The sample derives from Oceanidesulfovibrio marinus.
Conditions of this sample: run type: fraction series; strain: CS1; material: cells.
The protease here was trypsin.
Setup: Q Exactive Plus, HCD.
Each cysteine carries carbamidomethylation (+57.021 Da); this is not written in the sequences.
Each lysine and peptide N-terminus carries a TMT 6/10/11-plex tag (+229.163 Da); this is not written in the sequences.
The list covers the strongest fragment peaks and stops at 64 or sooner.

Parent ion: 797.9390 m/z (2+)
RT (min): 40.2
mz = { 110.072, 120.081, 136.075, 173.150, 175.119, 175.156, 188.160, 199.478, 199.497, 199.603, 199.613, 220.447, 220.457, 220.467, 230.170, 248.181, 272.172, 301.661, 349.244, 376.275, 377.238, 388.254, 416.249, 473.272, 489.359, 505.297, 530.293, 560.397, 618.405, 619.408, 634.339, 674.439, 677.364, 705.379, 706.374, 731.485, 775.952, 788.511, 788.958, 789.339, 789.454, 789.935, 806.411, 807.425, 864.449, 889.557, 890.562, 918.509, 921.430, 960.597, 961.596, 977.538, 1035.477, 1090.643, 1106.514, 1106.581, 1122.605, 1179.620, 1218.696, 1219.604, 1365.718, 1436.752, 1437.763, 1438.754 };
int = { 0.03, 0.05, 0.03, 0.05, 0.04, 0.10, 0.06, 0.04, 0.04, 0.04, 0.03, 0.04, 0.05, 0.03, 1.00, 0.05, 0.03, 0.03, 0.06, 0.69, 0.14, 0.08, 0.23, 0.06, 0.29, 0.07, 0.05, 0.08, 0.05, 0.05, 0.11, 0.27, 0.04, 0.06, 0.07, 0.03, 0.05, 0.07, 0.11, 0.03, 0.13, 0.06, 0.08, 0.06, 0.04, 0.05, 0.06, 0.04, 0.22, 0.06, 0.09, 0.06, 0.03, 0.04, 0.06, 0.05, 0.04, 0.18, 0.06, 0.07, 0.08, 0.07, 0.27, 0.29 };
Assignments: {"y1 +K": 376.275, "y2 +I": 489.359, "y3 +A": 560.397, "y4 +N": 674.439, "y6 +ED": 918.509, "y8 +GF": 1122.605, "y9 +G": 1179.620, "b1 +W": 416.249, "b2 +G": 473.272, "b3 +G": 530.293, "b4 +F": 677.364, "b5 +E": 806.411, "b6 +D": 921.430, "b7 +N": 1035.477, "b8 +A": 1106.514, "b9 +I": 1219.604, "a1": 388.254, "imm. F": 120.081, "tag ion": 230.170}
Suggested sequence: WGGFEDNAIK
Confidence: high, 99%
Modifications: only the fixed ones; Chemical formula: C68[13C]8H113N15[15N]2O20; Precursor error: +4.9 ppm; Intensity explained: 54%; Backbone bonds with an ion: 9 of 9; Neutral mass: 1593.863 Da; Stretches of unproven order: none